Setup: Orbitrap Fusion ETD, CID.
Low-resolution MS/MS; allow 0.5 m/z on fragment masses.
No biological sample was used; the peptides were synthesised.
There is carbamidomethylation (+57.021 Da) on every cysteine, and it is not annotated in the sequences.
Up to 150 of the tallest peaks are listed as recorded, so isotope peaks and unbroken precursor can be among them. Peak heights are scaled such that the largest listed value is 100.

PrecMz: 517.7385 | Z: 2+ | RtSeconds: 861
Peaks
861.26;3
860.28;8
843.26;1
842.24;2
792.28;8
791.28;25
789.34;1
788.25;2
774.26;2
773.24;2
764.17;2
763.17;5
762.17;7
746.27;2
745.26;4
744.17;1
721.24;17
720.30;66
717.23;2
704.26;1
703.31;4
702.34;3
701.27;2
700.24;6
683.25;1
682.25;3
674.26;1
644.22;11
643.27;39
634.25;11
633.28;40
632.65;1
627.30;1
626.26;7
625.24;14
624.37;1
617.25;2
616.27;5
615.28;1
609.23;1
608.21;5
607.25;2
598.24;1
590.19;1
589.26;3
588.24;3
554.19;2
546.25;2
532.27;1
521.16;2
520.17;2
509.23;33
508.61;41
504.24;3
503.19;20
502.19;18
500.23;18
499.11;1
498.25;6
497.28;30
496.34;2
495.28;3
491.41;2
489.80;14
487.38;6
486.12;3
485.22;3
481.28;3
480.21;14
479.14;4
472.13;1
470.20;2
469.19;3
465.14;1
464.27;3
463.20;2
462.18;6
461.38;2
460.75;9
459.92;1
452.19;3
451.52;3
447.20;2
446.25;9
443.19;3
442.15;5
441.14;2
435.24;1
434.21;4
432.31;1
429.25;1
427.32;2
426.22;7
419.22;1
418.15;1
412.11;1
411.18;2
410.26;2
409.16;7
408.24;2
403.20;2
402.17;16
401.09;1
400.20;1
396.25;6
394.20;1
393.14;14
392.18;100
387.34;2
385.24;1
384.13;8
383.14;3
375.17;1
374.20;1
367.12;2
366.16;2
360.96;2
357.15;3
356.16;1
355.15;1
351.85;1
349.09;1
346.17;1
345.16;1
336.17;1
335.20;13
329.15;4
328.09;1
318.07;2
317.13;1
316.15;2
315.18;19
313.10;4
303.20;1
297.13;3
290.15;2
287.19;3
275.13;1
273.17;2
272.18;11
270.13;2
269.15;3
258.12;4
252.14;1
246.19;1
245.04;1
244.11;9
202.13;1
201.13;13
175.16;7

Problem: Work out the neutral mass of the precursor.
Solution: Taking the proton mass 1.00728 off the m/z and then multiplying by 2 gives 1033.462 Da.

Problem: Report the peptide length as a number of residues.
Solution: 10 residues long.

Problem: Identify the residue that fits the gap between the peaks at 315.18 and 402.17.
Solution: The residue mass of serine (S) is 87.03, which matches the gap of 86.99.

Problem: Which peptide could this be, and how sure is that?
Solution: GGEASLQGCR
Probability: 0.99

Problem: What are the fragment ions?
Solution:
| m/z | ion |
|---|---|
| 175.16 | y(1) |
| 244.11 | b(3) |
| 287.19 | a(4) |
| 297.13 | b(4)-H2O |
| 315.18 | b(4) |
| 335.20 | y(2) |
| 384.13 | b(5)-H2O |
| 385.24 | b(5)-H2O iso1 |
| 392.18 | y(3) |
| 393.14 | y(3) iso1 |
| 402.17 | b(5) |
| 403.20 | b(5) iso1 |
| 460.75 | y(8)++ |
| 480.21 | y(9)-H2O++ |
| 497.28 | b(6)-H2O |
| 498.25 | b(6)-H2O iso1 |
| 502.19 | y(4)-H2O |
| 503.19 | y(4)-NH3 |
| 504.24 | y(4)-NH3 iso1 |
| 508.61 | precursor-H2O++ |
| 616.27 | y(5)-NH3 |
| 617.25 | y(5)-NH3 iso1 |
| 625.24 | b(7)-H2O |
| 633.28 | y(5) |
| 634.25 | y(5) iso1 |
| 643.27 | b(7) |
| 644.22 | b(7) iso1 |
| 682.25 | b(8)-H2O |
| 683.25 | b(8)-H2O iso1 |
| 700.24 | b(8) |
| 701.27 | b(8) iso1 |
| 702.34 | y(6)-H2O |
| 703.31 | y(6)-NH3 |
| 704.26 | y(6)-NH3 iso1 |
| 720.30 | y(6) |
| 721.24 | y(6) iso1 |
| 791.28 | y(7) |
| 792.28 | y(7) iso1 |
| 860.28 | b(9) |
| 861.26 | b(9) iso1 |

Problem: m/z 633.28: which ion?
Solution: That peak, m/z 633.28, is y(5): the last 5 residues (LQGCR), charge 1+.

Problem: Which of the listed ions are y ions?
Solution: y1, y2, y3, y5, y6, y7 and y8.

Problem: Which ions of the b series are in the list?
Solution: b3, b4, b5, b7, b8 and b9.